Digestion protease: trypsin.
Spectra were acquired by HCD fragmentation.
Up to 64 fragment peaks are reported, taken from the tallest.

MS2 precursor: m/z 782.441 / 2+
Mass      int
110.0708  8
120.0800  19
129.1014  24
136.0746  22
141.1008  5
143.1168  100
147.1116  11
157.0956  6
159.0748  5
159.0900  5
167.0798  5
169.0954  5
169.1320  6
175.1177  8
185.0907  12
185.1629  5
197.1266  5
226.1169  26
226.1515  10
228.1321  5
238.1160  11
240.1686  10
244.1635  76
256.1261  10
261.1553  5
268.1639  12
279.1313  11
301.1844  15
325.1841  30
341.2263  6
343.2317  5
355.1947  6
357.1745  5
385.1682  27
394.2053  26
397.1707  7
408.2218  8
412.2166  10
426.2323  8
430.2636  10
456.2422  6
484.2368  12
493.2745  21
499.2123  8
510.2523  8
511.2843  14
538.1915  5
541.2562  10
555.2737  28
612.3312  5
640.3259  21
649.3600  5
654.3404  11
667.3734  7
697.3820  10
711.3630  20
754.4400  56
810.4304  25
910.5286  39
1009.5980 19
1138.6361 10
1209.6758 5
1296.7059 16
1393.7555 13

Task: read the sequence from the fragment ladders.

The 2+ precursor at m/z 782.441 corresponds to a neutral mass of 1562.867 Da.

y series, C-terminal end first, starting from the mass of water plus a proton (19.018):
y1 147.1116: +128.0938 = K
y2 244.1635: +97.0519 = P
y3 343.2317: +99.0682 = V
y4 430.2636: +87.0319 = S
y(n) 754.4400: +324.1764 = unidentified residues
y(n) 910.5286: +156.0886 = maybe R, or G + V; order not shown
y(n) 1009.5980: +99.0694 = V
y(n) 1138.6361: +129.0381 = E
y(n) 1209.6758: +71.0397 = A
y(n) 1296.7059: +87.0301 = S
y(n) 1393.7555: +97.0496 = P
Last y ion to MH+: 170.12 = L/I with the terminal +57.02

With a proton (1.007) as the starting point, the b ladder from the N-terminus reads:
b(n) 268.1639: +267.1566 = unidentified residues
b(n) 355.1947: +87.0308 = S
b(n) 426.2323: +71.0376 = A
b(n) 555.2737: +129.0414 = E
b(n) 654.3404: +99.0667 = V
b(n) 711.3630: +57.0226 = G
b(n) 810.4304: +99.0674 = V

Putting the steps together: (cam)-LPSAEVGV[gap 324.1764]SVPK. This is not a full sequence. Mass does not tell L from I, so L stands for either.

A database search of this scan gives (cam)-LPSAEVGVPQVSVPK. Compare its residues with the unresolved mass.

324.1764 = PQV (calculated 324.180)
Total: 1562.867 Da calculated, 1562.867 Da from the precursor.

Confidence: 85%
Peak assignments:
129.10,y1-H2O
143.12,a1
147.11,y1
157.10,internal VG
159.07,internal SA
167.08,internal PS-H2O
169.13,internal VP-CO
185.09,internal PS
197.13,internal VP
226.12,internal PQ
226.15,y2-H2O
228.13,internal QV
238.12,internal PSA-H2O
240.17,a2
244.16,y2
256.13,internal PSA
268.16,b2
325.18,internal VPQ
343.23,y3
355.19,b3
357.17,internal AEVG
385.17,internal PSAE
408.22,b4-H2O
412.22,internal PQVS
426.23,b4
430.26,y4
484.24,internal PSAEV
511.28,internal PQVSV
541.26,internal PSAEVG
555.27,b5
654.34,b6
697.38,y14(2+)
711.36,b7
754.44,y7
810.43,b8
910.53,y9
1009.60,y10
1138.64,y11
1209.68,y12
1296.71,y13
1393.76,y14